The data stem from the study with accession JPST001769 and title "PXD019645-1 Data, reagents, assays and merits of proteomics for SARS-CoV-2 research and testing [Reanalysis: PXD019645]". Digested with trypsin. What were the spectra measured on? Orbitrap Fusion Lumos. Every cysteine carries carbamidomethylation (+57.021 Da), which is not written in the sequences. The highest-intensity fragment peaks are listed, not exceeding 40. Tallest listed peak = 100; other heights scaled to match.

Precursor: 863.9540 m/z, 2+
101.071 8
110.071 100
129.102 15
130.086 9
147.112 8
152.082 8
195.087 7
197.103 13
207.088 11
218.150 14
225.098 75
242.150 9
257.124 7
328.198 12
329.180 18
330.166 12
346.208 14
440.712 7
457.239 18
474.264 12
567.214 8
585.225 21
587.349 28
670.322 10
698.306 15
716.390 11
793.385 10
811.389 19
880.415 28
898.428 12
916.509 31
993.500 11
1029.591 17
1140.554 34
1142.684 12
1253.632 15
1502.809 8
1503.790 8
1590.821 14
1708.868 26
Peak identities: [(101.071, "imm. Q"), (110.071, "imm. H"), (129.102, "y1-H2O"), (130.086, "y1-NH3"), (147.112, "y1"), (197.103, "a2"), (207.088, "b2-H2O"), (218.150, "y2"), (225.098, "b2"), (242.150, "internal LQ"), (257.124, "internal QQ"), (328.198, "y3-H2O"), (329.180, "y3-NH3"), (330.166, "internal SLE"), (346.208, "y3"), (440.712, "b9-H2O++"), (457.239, "y4-NH3"), (474.264, "y4"), (567.214, "b6-H2O"), (585.225, "b6"), (587.349, "y5"), (698.306, "b7"), (716.390, "y6"), (793.385, "b8-H2O"), (811.389, "b8"), (880.415, "b9-H2O"), (898.428, "b9"), (916.509, "y8"), (993.500, "b10-H2O"), (1029.591, "y9"), (1140.554, "b11"), (1142.684, "y10"), (1253.632, "b12"), (1502.809, "y14")]
Top candidate: HSSTGDLLSLELQQAK, possible / HSSTGDLLSIELQQAK, unlikely
I/L variants: identical fragment masses.
Measured neutral mass: 1725.893 Da